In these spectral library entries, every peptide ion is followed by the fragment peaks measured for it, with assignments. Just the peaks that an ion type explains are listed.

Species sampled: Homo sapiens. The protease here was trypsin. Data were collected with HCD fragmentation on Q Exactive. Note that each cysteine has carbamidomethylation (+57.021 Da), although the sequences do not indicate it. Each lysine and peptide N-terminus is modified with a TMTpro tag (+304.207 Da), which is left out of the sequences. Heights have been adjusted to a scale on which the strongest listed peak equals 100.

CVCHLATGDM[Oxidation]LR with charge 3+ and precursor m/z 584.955
110.072|100 Imm-H
112.087|2 Imm-R-NH3
158.092|5 y1-NH3
175.119|17 y1
223.155|4 int HL-CO
251.150|3 int HL
256.092|3 int TGD-H2O
270.101|4 int CH-CO
271.176|3 y2-NH3
274.103|3 int TGD
288.202|3 y2
298.096|3 int CH
305.214|4 tag ion
371.240|20 y3-CH4SO
431.205|9 b4^2
435.239|2 y3
437.249|5 a1
465.245|32 b1
487.748|3 b5^2
536.318|8 a2
543.288|6 y5-CH4SO
564.313|28 b2
644.336|15 y6-CH4SO
696.349|15 a3
708.332|4 y6
715.373|44 y7-CH4SO
724.344|41 b3
779.371|7 y7
828.456|21 y8-CH4SO
833.409|2 a4
861.404|3 b4
892.454|3 y8
965.517|7 y9-CH4SO
1125.546|4 y10-CH4SO
Confidence in the match: confident